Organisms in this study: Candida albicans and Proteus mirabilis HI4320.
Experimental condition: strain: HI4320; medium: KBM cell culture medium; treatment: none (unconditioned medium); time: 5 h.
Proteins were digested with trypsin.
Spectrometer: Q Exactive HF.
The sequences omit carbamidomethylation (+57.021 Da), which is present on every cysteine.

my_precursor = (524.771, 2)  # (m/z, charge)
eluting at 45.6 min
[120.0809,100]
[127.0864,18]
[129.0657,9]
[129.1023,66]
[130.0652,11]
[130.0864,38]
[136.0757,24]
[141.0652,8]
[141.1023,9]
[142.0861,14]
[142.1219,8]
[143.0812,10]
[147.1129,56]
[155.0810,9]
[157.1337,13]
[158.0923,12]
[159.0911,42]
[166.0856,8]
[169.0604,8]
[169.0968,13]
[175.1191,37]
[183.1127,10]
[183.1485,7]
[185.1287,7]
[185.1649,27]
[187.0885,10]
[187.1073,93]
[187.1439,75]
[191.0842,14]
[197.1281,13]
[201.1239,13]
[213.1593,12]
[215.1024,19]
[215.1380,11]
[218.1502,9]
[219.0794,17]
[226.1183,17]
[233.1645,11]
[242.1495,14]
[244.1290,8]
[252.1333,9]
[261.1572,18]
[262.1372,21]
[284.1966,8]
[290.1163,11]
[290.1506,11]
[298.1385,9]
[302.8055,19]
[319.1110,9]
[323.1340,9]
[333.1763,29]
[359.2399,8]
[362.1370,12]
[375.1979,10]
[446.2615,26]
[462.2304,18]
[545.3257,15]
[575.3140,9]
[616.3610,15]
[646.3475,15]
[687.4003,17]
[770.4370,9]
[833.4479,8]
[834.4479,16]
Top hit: DVM[+15.9949]AAVLADK (prob. 0.99)
PTMs: oxidation on M3; Chemical formula: C44H77N11O16S; Monoisotopic mass: 1047.5270 Da; Share of listed intensity explained: 39%; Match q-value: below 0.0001; Protein's organism: Proteus mirabilis; Precursor neutral mass: 1047.527 Da; Order taken from the database: D1-V2
Peak identities:
[120.0809,100] <?>
[127.0864,18] <?>
[129.0657,9] <?>
[129.1023,66] <y1-H2O>
[130.0652,11] <?>
[130.0864,38] <y1-NH3>
[136.0757,24] <?>
[141.0652,8] <?>
[141.1023,9] <?>
[142.0861,14] <?>
[142.1219,8] <?>
[143.0812,10] <?>
[147.1129,56] <y1>
[155.0810,9] <?>
[157.1337,13] <?>
[158.0923,12] <?>
[159.0911,42] <?>
[166.0856,8] <?>
[169.0604,8] <?>
[169.0968,13] <?>
[175.1191,37] <?>
[183.1127,10] <?>
[183.1485,7] <?>
[185.1287,7] <?>
[185.1649,27] <?>
[187.0885,10] <?>
[187.1073,93] <a2>
[187.1439,75] <?>
[191.0842,14] <?>
[197.1281,13] <?>
[201.1239,13] <?>
[213.1593,12] <?>
[215.1024,19] <b2>
[215.1380,11] <?>
[218.1502,9] <?>
[219.0794,17] <?>
[226.1183,17] <?>
[233.1645,11] <?>
[242.1495,14] <int AAV>
[244.1290,8] <y2-H2O>
[252.1333,9] <?>
[261.1572,18] <?>
[262.1372,21] <y2>
[284.1966,8] <int AVL>
[290.1163,11] <int M[+15.9949]AA>
[290.1506,11] <?>
[298.1385,9] <b3-CH4SO>
[302.8055,19] <?>
[319.1110,9] <?>
[323.1340,9] <?>
[333.1763,29] <y3>
[359.2399,8] <?>
[362.1370,12] <b3>
[375.1979,10] <?>
[446.2615,26] <y4>
[462.2304,18] <?>
[545.3257,15] <y5>
[575.3140,9] <?>
[616.3610,15] <y6>
[646.3475,15] <?>
[687.4003,17] <y7>
[770.4370,9] <y8-CH4SO>
[833.4479,8] <?>
[834.4479,16] <y8>